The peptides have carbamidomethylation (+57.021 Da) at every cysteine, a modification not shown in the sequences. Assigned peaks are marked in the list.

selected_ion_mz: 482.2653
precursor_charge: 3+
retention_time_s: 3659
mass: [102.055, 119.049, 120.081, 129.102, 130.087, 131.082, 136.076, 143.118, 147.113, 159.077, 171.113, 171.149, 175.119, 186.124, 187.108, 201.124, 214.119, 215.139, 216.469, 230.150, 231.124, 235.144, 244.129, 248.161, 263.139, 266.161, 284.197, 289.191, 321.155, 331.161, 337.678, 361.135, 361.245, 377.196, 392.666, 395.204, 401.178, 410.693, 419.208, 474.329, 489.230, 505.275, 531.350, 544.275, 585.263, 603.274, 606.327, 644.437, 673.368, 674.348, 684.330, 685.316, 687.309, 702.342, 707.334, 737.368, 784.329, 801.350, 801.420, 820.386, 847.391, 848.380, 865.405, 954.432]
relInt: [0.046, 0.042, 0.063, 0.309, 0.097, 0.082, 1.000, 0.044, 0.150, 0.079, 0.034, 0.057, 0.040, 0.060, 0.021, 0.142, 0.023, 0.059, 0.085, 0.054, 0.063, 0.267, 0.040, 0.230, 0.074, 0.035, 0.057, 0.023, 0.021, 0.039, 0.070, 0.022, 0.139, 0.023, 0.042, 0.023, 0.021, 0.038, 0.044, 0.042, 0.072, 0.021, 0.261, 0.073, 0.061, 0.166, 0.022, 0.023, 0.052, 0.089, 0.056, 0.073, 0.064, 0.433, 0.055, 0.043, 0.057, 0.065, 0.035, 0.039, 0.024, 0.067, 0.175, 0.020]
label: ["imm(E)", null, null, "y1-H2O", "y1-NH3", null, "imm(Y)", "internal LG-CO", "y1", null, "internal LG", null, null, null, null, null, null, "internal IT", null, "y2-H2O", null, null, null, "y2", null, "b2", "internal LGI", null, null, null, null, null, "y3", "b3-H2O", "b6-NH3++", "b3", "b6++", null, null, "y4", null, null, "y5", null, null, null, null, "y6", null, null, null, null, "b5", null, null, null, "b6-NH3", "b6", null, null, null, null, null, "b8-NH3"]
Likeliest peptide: KHEYENLGIITK
Assignment confidence: 99%
Lower-ranked matches: none
PTMs: none; Chemical formula: C65H105N17O20; Matched intensity: 50%; Bonds covered: 9 of 11

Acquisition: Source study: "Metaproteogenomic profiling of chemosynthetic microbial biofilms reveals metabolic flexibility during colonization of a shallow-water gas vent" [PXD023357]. Experimental condition: organism: microbial mat metagenome (Epsilon- and Gammaproteobacteria); material: filamentous microbial biofilm; setting: shallow-water marine gas vent, about 3 m depth; extract: total protein, Laemmli buffer and urea, in-gel trypsin digest; method: label-free nanoLC-MS/MS, C18, Q Exactive HF, data-dependent acquisition. The enzyme used for digestion was trypsin.